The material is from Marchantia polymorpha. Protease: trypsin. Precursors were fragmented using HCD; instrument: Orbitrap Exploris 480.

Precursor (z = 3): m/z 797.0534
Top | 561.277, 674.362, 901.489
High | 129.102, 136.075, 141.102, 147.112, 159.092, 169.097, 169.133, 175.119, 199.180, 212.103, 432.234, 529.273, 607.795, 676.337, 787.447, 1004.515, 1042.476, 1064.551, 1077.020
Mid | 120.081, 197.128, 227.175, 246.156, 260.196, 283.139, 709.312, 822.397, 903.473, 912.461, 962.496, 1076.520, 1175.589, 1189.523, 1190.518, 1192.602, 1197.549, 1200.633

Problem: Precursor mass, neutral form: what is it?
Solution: Result 2388.138 Da; calc: (m/z − 1.00728) × 3.

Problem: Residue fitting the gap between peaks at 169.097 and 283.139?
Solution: The gap amounts to 114.042; the matching residue is asparagine (N) at residue mass 114.043.

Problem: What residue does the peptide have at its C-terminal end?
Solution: Arginine, symbol R.

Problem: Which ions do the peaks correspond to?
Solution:
175.12 → y1 +R
246.16 → y2 +A
432.23 → y3 +W
561.28 → y4 +E
674.36 → y5 +I
787.45 → y6 +L
901.49 → y7 +N
1064.55 → y8 +Y
1192.60 → y9 +Q
169.10 → b2 +AP
283.14 → b3 +N
1197.55 → b11
1175.59 → y9-NH3
141.10 → a2
199.18 → int(IL-CO)
212.10 → int(PN)
227.18 → int(IL)
136.08 → Imm-Y
159.09 → Imm-W

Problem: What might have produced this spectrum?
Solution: APNSILHTESM[Oxidation]QYNLIEWAR
P(correct): 99%

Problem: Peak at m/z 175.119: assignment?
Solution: Ion y1 is the peak at m/z 175.119: the last residue (R), charge 1+.

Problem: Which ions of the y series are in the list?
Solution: y1, y2, y3, y4, y5, y6, y7, y8 and y9.

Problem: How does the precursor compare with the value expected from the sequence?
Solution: Error in ppm: -6.2 (calculated m/z 797.0584).

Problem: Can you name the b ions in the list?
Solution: b2, b3 and b11.